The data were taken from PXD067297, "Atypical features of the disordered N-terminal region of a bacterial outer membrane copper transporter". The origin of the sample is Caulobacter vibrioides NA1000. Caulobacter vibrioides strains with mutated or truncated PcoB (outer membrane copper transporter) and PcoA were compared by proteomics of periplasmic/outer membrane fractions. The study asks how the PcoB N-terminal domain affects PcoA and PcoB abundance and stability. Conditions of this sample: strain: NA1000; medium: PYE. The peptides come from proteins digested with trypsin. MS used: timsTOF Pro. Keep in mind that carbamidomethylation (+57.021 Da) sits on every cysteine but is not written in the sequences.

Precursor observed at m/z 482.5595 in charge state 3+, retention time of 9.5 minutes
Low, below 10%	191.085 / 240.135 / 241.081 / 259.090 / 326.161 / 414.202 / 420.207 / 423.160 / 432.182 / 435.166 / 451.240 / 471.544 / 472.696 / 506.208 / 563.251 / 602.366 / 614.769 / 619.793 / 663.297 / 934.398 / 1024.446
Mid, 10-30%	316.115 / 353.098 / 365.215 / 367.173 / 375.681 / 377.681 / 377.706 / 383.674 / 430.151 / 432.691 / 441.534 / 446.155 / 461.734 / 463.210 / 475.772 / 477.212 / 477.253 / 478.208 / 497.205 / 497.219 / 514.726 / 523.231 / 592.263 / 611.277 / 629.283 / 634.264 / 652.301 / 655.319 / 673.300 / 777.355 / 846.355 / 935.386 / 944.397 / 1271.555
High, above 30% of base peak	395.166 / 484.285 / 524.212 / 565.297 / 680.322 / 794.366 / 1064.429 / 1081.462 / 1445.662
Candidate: HAGEEKNDAEFAK (confidence 99%)
Modified residues: none; Chemical formula: C61H92N18O23; Monoisotopic mass: 1444.6583 Da; Error: -1.1 ppm; Matched intensity: 59%; Backbone bonds with an ion: 7 of 12; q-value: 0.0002; From protein: Phosphoglycerate kinase (pgk, B8H4J9); Protein's organism: Caulobacter vibrioides; Neutral mass: 1444.657 Da; Residues the ladder does not order: H1-E4, A9-E10, A12-K13
Explained peaks:
mz,ion
241.081,int EE-H2O
259.090,int EE
316.115,int GEE
365.215,y3+
367.173,a4+
383.674,b7++
395.166,b4+
432.182,b8-H2O++
461.734,y8++
506.208,b5-H2O+
524.212,b5+
565.297,y5+
614.769,b11++
652.301,b6+
663.297,y6-NH3+
680.322,y6+
777.355,y7-NH3+
794.366,y7+
934.398,b9-H2O+
935.386,b9-NH3+
1064.429,b10-NH3+
1081.462,b10+
1445.662,p+